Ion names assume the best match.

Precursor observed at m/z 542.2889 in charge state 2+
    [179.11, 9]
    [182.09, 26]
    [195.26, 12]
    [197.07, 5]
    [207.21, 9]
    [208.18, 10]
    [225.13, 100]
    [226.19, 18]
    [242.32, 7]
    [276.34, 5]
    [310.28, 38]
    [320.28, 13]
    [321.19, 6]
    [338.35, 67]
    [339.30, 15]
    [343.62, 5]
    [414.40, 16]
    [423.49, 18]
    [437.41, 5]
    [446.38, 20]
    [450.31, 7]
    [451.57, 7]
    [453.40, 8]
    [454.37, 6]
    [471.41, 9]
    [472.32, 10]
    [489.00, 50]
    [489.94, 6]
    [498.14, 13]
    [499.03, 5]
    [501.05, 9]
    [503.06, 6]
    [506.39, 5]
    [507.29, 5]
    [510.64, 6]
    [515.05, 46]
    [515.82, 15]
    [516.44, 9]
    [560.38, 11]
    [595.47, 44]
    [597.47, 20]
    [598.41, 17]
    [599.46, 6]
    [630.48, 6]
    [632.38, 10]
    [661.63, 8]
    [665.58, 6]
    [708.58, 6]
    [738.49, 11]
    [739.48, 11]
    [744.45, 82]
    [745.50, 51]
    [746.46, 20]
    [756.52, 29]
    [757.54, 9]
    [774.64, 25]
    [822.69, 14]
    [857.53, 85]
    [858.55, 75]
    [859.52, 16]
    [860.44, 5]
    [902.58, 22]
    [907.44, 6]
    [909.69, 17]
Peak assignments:
ion	m/z
y1 +Y	182.09
y2 +K	310.28
y3 +I	423.49
y5 +AT	595.47
y6 +I	708.58
y7 +N	822.69
y8 +S	909.69
b6	560.38
b8 +TI	774.64
b9 +K	902.58
y4-H2O	506.39
y4-NH3	507.29
b5-H2O	471.41
b5-NH3	472.32
b8-H2O	756.52
b8-H2O isotope	757.54
What it could be:
  SSSNIATIKY - high
PTMs: none; Chemical formula: C47H78N12O17; Monoisotopic mass: 1082.5608 Da; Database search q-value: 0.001

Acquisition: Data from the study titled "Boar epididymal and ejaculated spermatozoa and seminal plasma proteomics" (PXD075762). Sample from Sus scrofa domesticus. The study characterises the proteomes of boar epididymal spermatozoa, ejaculated spermatozoa and seminal plasma to identify seminal plasma proteins bound to ejaculated sperm. Pooled samples from several boars were separated by SDS-PAGE into 20 gel bands each, and each band was analysed by nanoLC-MS/MS, in technical triplicate for the sperm samples. Sample details: strain: Pietrain; material: ejaculated spermatozoa; health: mature fertile; fraction: gel band 19; extract: SDS extraction, SDS-PAGE in-gel tryptic digest. The proteins underwent trypsin digestion. MS2 spectra: CID, acquired on LTQ Orbitrap Velos. Fragments were measured at unit resolution, so match them within 0.5 m/z.